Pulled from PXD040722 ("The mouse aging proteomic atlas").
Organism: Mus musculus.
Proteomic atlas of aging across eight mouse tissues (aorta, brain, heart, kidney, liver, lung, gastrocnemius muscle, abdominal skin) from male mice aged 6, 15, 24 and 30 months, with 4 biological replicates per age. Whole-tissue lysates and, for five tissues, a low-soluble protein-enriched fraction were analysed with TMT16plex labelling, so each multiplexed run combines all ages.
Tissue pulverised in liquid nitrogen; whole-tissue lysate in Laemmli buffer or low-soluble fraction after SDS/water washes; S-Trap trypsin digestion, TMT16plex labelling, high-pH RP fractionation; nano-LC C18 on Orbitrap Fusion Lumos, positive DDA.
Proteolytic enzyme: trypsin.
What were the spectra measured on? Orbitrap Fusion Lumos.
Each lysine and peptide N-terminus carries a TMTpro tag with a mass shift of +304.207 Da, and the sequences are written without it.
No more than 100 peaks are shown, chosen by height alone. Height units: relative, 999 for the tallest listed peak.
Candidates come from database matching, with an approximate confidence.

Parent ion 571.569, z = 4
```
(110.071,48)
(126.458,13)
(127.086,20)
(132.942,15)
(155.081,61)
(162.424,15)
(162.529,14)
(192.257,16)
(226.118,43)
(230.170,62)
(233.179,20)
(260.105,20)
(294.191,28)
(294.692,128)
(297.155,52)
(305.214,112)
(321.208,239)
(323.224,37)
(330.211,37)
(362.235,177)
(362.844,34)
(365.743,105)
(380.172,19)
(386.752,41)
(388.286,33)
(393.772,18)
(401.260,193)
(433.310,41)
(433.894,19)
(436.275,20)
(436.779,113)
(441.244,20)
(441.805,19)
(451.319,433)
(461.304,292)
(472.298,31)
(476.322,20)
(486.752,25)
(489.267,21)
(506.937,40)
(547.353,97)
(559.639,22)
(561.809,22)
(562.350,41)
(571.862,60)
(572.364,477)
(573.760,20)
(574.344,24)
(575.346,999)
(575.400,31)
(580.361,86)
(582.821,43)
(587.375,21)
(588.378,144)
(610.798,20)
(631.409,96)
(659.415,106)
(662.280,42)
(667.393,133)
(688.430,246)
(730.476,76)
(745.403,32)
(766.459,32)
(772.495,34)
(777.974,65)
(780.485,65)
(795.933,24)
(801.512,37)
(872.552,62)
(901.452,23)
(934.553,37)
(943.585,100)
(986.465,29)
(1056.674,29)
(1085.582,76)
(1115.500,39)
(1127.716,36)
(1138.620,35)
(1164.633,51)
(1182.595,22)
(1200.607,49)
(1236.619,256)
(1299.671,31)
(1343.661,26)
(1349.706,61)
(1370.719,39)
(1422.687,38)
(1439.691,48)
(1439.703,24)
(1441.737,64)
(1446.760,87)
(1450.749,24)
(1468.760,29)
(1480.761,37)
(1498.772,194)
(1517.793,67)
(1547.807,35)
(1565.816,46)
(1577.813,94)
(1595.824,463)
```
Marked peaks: 127.086 int. PG-CO, 155.081 int. PG, 226.118 int. PGA, 297.155 int. PGAA, 305.214 cleaved tag, 362.235 b_1, 433.310 a_2, 451.319 y_1, 461.304 b_2, 547.353 a_3, 562.350 y_2-H2O, 575.346 b_3, 580.361 y_2, 667.393 y_3, 688.430 b_4, 766.459 y_4, 934.553 y_6, 1182.595 y_8-H2O, 1200.607 y_8, 1236.619 b_10, 1299.671 y_9, 1349.706 b_11, 1370.719 y_10, 1446.760 b_12, 1480.761 y_12-H2O, 1498.772 y_12, 1517.793 b_13, 1577.813 y_13-H2O, 1595.824 y_13
Rank 1: GVNLPGAAVDLPAVSEK, carrying a calcium ion in place of two protons (+37.947 Da) at an undetermined site (prob. 90%)
Neutral mass: 2282.247 Da